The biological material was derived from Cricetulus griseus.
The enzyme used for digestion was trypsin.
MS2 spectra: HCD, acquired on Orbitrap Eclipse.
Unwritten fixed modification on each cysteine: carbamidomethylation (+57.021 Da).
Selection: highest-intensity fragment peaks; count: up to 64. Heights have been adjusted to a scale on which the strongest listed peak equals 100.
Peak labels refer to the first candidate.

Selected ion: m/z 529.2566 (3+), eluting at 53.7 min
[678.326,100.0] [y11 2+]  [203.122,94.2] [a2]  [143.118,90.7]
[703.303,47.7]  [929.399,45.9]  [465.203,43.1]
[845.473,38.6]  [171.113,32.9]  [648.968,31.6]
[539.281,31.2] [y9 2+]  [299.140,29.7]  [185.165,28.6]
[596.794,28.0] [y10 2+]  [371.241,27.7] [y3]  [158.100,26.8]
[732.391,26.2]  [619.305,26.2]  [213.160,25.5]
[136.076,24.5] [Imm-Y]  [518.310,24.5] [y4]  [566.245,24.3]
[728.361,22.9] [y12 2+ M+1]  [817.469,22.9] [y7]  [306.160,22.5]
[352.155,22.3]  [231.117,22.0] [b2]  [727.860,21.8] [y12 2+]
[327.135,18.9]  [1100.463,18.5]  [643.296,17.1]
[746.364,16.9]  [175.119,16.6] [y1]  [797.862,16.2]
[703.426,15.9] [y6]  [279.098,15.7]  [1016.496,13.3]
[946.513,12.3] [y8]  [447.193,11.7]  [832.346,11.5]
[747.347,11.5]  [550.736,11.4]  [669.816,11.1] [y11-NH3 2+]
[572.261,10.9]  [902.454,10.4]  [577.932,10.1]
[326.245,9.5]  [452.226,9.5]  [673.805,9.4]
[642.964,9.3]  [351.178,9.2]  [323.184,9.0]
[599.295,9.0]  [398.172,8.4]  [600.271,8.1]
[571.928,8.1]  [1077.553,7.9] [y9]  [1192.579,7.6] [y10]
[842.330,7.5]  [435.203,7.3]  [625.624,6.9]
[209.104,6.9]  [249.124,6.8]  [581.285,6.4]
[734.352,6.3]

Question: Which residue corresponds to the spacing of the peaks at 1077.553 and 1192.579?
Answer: Here the gap is 115.026, a match for aspartate (D) with its residue mass of 115.027.

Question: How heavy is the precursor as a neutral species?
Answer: 1584.748 Da, calculated as (m/z − 1.00728) × 3.

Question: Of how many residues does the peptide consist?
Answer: Residue count: 13.

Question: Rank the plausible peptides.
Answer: MVYDMENGKFPVR
Probability correct: 99%
Probable co-eluting peptide: AVAAAHTFFVGNPEHMEMR [z=4] - 171.113 b2 | 306.160 y2 | 435.203 y3 | 566.245 y4 | 703.303 y5 | 832.346 y6 | 929.399 y7 | 1100.463 y9